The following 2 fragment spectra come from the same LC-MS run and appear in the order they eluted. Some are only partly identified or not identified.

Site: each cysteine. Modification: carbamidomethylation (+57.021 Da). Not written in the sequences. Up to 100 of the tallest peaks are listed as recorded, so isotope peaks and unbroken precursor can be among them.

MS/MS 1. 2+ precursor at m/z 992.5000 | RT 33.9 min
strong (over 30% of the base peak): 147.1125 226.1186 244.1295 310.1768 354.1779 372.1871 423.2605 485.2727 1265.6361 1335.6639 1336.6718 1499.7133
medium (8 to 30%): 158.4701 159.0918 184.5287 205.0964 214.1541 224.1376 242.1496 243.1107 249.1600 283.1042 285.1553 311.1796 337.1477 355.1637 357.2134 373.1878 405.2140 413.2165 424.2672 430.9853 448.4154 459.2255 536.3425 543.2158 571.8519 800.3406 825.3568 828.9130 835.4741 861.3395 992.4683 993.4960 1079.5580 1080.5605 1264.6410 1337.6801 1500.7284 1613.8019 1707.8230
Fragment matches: y1+ +K (147.11) | y2+ +Y (310.18) | y3+ +I (423.26) | y4+ +I (536.34) | y7+ +GNQ (835.47) | y10+ +WNE (1264.64) | y11+ +A (1335.66) | b2+ +DK (244.13) | b3+ +Q (372.19) | b4+ +L (485.27) | b2-H2O+ (226.12) | b3-H2O+ (354.18) | b3-NH3+ (355.16) | b14-NH3++ (828.91) | internal QL-CO (214.15) | internal QL (242.15) | internal NQ (243.11) | internal QLY (405.21) | internal GNQI (413.22) | imm W (159.09) | y2+ 13C (311.18) | b3+ 13C (373.19) | y3+ 13C (424.27) | y10+ 13C (1265.64) | y11+ 13C (1336.67) | y11+ 13C2 (1337.68)
Best match: DKQLYAWNEGNQIIYK as its M+1 isotope (80%); DKQLYAWN[Deamidated]EGNQIIYK (5%)
Deamidation and a 13C precursor both add about 1 Da.
Protein match: Olfactomedin-like protein 1 (OLFML1, Q6UWY5)
Position in protein: 377-392
Taxon: Homo sapiens

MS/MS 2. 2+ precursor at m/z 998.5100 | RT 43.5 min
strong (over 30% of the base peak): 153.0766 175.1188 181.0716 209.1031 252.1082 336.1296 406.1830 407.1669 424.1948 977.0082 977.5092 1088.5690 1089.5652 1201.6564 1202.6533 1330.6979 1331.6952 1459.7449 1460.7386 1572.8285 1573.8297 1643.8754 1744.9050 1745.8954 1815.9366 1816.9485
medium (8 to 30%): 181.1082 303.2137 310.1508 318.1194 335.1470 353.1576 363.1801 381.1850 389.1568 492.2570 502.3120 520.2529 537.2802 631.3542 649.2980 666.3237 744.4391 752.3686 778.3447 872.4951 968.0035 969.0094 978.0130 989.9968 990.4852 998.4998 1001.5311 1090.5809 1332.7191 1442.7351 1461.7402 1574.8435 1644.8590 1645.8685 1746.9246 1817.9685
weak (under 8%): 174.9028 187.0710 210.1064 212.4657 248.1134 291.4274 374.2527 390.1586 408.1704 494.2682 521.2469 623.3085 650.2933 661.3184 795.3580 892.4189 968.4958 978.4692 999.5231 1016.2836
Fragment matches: y1+ +R (175.12) | y2+ +K (303.21) | y3+ +A (374.25) | y4+ +Q (502.31) | y5+ +E (631.35) | y6+ +L (744.44) | y7+ +Q (872.50) | y8+ +E (1001.53) | y9+ +S (1088.57) | y10+ +L (1201.66) | y11+ +E (1330.70) | y12+ +E (1459.74) | y13+ +L (1572.83) | y14+ +A (1643.88) | y15+ +T (1744.91) | y16+ +A (1815.94) | b1+ +[Carbamyl]-H (181.07) | b2+ +A (252.11) | b3+ +T (353.16) | b4+ +A (424.19) | b5+ +L (537.28) | b6+ +E (666.32) | b7+ +E (795.36) | y12-NH3+ (1442.74) | b3-H2O+ (335.15) | b4-H2O+ (406.18) | a1+ (153.08) | p-NH3++ (990.00) | y9+ 13C (1089.57) | y10+ 13C (1202.65) | y11+ 13C (1331.70) | y12+ 13C (1460.74) | y12+ 13C2 (1461.74) | y13+ 13C (1573.83) | y13+ 13C2 (1574.84) | y15+ 13C (1745.90) | y16+ 13C (1816.95)
Best match: [Carbamyl]-HATALEELSEQLEQAKR (99%)
Molecular formula: C83H138N26O31
Protein match: Myosin-10 (MYH10, P35580)
Position in protein: 1201-1217
Taxon: Homo sapiens

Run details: Sample from Homo sapiens. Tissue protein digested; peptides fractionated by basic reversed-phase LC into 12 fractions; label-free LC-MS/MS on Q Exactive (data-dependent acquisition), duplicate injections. Peptides were generated by digestion with trypsin. Precursors were fragmented using HCD.